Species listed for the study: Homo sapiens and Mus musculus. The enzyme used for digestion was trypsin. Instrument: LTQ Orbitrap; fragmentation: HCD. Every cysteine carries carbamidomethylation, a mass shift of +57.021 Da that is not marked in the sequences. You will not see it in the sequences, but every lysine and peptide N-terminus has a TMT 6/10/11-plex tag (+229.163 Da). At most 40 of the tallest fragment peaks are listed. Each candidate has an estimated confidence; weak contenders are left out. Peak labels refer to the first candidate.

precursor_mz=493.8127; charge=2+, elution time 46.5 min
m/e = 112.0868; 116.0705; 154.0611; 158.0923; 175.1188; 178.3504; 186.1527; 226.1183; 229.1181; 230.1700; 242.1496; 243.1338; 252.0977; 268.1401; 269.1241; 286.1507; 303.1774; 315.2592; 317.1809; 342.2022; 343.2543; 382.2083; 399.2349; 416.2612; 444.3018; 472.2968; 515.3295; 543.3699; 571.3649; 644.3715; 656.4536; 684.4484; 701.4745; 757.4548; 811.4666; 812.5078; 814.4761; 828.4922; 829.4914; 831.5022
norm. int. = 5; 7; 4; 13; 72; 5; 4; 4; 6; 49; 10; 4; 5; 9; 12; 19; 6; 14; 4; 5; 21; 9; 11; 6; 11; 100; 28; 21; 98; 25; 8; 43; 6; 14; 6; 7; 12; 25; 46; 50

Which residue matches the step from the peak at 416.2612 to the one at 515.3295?
For a gap of 99.0683, the match is valine (V), with residue mass 99.0684.

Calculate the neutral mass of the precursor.
Computed: 985.611 Da. Method: (m/z − 1.00728) × 2.

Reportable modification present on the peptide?
No, nothing to report.

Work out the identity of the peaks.
175.1188 = y1 | 303.1774 = y3 | 416.2612 = y4 | 515.3295 = y5 | 644.3715 = y6 | 343.2543 = b1 | 472.2968 = b2 | 571.3649 = b3 | 684.4484 = b4 | 812.5078 = b6 | 158.0923 = y1-NH3 | 286.1507 = y3-NH3 | 399.2349 = y4-NH3 | 315.2592 = a1 | 444.3018 = a2 | 543.3699 = a3 | 656.4536 = a4 | 229.1181 = int(EV) | 242.1496 = int(LGA) | 342.2022 = int(EVL) | 112.0868 = Imm-R-NH3 | 230.1700 = intact tag

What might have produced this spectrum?
IEVLGAR
Estimated probability: 0.85
Other possibilities: LEVLGAR (confidence 0.10)
I/L variants: identical fragment masses.